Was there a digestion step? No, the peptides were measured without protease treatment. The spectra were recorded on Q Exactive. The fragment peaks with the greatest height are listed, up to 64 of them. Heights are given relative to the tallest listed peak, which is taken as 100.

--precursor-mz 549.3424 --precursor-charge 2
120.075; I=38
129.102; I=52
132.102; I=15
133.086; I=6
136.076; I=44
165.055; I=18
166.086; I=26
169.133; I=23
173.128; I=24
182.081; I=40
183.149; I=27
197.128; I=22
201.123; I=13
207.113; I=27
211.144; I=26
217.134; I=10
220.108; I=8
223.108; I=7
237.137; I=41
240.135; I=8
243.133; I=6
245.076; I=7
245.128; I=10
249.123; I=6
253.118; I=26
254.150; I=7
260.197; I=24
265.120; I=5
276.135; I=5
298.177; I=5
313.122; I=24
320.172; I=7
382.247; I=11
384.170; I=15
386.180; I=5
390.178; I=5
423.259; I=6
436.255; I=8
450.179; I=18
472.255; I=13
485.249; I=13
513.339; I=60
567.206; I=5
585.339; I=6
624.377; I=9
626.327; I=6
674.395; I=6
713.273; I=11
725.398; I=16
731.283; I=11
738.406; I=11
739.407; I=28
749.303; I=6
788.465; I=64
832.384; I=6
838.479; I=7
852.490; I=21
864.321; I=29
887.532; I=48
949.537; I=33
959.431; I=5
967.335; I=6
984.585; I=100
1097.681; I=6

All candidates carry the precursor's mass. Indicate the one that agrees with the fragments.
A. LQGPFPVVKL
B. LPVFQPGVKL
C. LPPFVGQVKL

LPVFQPGVKL, listed as B.

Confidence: almost certain
Fragment assignments: y1+ = 132.102, a2+ = 183.149, b2+ = 211.144, internal-PGV = 254.150, y2+ = 260.197, internal-PGVK = 382.247, internal-PVFQ = 472.255, y5+ = 513.339, b5+ = 585.339, internal-PVFQPG = 626.327, b7+ = 739.407, y7+ = 788.465, b8+ = 838.479, y8+ = 887.532, y9+ = 984.585